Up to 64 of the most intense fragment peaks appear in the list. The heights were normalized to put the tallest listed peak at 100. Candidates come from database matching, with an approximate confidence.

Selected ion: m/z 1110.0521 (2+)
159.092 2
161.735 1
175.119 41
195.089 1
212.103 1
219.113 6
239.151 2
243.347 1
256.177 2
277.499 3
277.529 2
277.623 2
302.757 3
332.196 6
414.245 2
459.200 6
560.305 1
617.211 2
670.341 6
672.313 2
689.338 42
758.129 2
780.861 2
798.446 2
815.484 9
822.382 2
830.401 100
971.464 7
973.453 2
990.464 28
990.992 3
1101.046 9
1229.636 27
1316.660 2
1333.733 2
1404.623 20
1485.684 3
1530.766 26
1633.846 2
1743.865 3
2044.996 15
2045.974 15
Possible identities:
1) FALLDVRPAMDSVDNVWDR (0.99)
Modifications: none
Theoretical neutral mass: 2218.0841 Da
Protein's organism: Drosophila melanogaster
Peak annotations: 175.119 y1 +R, 689.338 y5, 990.464 y8 +SVD, 1404.623 y12, 780.861 y13²⁺ +R, 830.401 y14²⁺ +V, 219.113 b2 +FA, 332.196 b3 +L, 560.305 b5 +LD, 815.484 b7 +VR, 1229.636 b11, 1316.660 b12 +S, 1530.766 b14 +VD, 1743.865 b16 +NV, 2044.996 b18 +WD, 459.200 y3-NH3, 672.313 y5-NH3, 798.446 b7-NH3, 1101.046 prec-H2O²⁺, 256.177 VR internal, 159.092 W immonium

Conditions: The specimen is from Drosophila melanogaster. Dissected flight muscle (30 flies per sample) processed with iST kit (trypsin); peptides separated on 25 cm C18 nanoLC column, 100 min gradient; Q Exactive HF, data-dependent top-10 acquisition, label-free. The sample: material: flight muscle. Protease for the digest: trypsin. Acquired on Q Exactive HF with HCD.